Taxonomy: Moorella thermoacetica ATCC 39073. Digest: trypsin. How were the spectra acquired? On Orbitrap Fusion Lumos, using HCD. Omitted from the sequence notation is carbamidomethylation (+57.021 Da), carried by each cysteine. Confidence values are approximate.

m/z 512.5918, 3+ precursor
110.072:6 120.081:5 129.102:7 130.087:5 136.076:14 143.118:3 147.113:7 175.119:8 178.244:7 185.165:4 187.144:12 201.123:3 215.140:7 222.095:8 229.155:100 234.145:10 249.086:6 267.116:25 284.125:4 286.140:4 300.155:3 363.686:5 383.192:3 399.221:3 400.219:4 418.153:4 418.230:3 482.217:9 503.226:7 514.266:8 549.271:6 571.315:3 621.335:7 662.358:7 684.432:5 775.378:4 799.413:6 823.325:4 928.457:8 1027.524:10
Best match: MYTIVEHLMAAEK
Posterior probability: 0.99
Other candidates: none close
Formula: C68H110N16O20S2
Precursor mass error: +0.8 ppm
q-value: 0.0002
Residues whose order the peaks leave open: M1-Y2, T3-I4, A10-E12
Ions assigned: y1 +K at 147.11, y4 +AAE at 418.23, y5 +M at 549.27, y6 +L at 662.36, y7 +H at 799.41, y8 +E at 928.46, y9 +V at 1027.52, y9 2+ at 514.27, y11 2+ +TI at 621.34, y1-H2O at 129.10, y1-NH3 at 130.09, y4-H2O at 400.22, a2 at 267.12, immonium H at 110.07, immonium Y at 136.08